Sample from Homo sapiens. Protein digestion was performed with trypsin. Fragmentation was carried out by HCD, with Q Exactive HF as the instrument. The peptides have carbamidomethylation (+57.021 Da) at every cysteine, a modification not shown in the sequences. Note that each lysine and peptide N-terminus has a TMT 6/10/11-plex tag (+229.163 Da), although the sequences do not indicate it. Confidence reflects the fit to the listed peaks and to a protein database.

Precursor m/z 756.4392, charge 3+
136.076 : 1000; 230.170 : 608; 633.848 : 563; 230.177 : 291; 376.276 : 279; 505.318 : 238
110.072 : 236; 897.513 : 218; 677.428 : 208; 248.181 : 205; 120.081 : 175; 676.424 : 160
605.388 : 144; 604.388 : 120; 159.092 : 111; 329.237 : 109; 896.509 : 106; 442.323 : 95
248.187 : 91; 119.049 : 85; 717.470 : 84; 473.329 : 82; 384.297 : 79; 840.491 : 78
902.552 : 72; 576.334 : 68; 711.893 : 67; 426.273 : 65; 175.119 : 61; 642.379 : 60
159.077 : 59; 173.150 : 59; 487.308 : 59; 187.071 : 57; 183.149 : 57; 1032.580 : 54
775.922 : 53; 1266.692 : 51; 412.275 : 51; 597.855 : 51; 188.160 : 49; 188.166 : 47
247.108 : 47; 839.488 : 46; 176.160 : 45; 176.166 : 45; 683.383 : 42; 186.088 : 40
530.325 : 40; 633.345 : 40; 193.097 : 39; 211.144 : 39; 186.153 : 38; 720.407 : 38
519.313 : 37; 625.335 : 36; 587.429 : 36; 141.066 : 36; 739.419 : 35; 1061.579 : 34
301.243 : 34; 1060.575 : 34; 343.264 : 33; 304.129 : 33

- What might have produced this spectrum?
  KYTWNDVGQLVEK
Posterior probability: 99%

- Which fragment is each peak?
  136.076  Y immonium
159.092  W immonium
186.088  internal-GQ
230.170  cleaved tag
376.276  y1
426.273  b3^2
487.308  y2-H2O
505.318  y2
519.313  b4^2
576.334  b5^2
587.429  b1
604.388  y3
625.335  b6-NH3^2
633.848  b6^2
683.383  b7^2
711.893  b8^2
717.470  y4
775.922  b9^2
902.552  y6
1266.692  b6

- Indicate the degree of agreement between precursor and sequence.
  The computed m/z is 756.4383; the error is therefore +1.2 ppm.

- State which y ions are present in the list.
  y1, y2, y3, y4 and y6.